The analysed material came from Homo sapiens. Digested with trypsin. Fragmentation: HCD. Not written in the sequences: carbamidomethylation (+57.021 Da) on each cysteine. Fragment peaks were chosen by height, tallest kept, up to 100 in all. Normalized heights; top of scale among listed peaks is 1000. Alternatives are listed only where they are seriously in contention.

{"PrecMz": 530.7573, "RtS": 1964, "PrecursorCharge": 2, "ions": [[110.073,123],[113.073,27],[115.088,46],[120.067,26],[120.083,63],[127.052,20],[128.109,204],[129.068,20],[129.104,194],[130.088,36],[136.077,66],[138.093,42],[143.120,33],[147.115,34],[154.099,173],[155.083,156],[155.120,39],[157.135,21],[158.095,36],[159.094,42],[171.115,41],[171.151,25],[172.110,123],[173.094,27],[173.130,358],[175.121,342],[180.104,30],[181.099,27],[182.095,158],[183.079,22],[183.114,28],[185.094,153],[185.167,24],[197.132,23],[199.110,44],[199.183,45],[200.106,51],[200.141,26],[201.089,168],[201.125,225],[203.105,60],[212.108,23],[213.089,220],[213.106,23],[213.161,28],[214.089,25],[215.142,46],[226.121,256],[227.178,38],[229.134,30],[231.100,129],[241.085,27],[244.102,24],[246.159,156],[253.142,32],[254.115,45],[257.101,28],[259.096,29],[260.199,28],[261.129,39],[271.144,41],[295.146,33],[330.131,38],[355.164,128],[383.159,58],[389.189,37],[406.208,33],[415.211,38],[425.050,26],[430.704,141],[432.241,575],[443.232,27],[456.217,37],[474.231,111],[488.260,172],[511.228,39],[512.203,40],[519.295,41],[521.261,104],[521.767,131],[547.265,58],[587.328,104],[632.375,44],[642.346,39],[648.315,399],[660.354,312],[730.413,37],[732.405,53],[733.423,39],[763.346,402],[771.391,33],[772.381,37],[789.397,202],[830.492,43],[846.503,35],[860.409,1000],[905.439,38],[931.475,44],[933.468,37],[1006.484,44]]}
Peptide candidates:
1. VTPDTDWAR (low)
2. QAAEEVWAR picked at isotope +1 (very low)
3. Q[+0.9840]AAEEVWAR (very low)
Marked peaks (top candidate): 158.10 -> y1-NH3; 159.09 -> immonium W; 173.13 -> a2; 175.12 -> y1; 183.11 -> b2-H2O; 201.13 -> b2; 229.13 -> y2-NH3; 246.16 -> y2; 415.21 -> y3-NH3; 430.70 -> y7++; 432.24 -> y3; 547.27 -> y4; 648.32 -> y5; 763.35 -> y6